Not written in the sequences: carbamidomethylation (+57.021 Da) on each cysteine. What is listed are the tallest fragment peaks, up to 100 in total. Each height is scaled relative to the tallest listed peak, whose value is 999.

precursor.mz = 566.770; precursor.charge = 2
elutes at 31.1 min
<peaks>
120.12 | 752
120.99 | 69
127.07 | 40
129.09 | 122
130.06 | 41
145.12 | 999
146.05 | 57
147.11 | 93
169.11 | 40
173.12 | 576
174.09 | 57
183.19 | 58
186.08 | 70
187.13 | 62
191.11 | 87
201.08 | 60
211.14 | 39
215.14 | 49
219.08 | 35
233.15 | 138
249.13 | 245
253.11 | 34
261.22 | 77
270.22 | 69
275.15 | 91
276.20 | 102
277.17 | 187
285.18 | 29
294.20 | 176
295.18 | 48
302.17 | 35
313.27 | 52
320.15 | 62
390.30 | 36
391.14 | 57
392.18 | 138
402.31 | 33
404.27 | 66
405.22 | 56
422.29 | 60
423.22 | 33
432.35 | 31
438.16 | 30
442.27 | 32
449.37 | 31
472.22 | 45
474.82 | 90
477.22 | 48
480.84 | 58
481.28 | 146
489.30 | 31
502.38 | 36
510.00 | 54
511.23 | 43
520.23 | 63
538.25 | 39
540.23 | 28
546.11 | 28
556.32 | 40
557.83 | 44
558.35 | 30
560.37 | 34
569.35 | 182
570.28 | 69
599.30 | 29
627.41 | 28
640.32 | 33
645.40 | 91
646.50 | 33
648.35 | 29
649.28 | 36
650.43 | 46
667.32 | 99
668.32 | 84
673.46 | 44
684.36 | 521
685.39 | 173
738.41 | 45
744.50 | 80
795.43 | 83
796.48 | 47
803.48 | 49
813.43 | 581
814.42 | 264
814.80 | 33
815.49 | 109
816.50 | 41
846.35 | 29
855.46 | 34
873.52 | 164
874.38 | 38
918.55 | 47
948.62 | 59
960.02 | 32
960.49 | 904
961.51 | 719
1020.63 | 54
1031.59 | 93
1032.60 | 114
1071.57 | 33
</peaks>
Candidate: TAFEDFQFK
Posterior probability: 0.99
Chemical formula: C54H73N11O16
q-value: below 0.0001
Protein match: Uncharacterized protein (Nmar_1712, A9A2T1)
Organism: Nitrosopumilus maritimus
Stretches of unproven order: none
Peak annotations: 120.12 = F immonium; 129.09 = y1-H2O; 145.12 = a2; 147.11 = y1; 173.12 = b2; 276.20 = y2-H2O; 277.17 = y2-NH3; 294.20 = y2; 302.17 = b3-H2O; 320.15 = b3; 404.27 = y3-H2O; 422.29 = y3; 449.37 = b4; 569.35 = y4; 570.28 = y4 iso1; 667.32 = y5-NH3; 684.36 = y5; 685.39 = y5 iso1; 795.43 = y6-H2O; 813.43 = y6; 814.42 = y6 iso1; 960.49 = y7; 1031.59 = y8

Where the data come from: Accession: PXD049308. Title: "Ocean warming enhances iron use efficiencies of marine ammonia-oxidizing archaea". The sample was obtained from Nitrosopumilus maritimus SCM1. Sample details: strain: SCM1; material: whole cells; medium: trace metal clean medium with 1 mM ammonia. The enzyme used for digestion was trypsin. Mass spectrometer: Orbitrap Fusion. The fragment scans are low resolution (about ±0.5 m/z).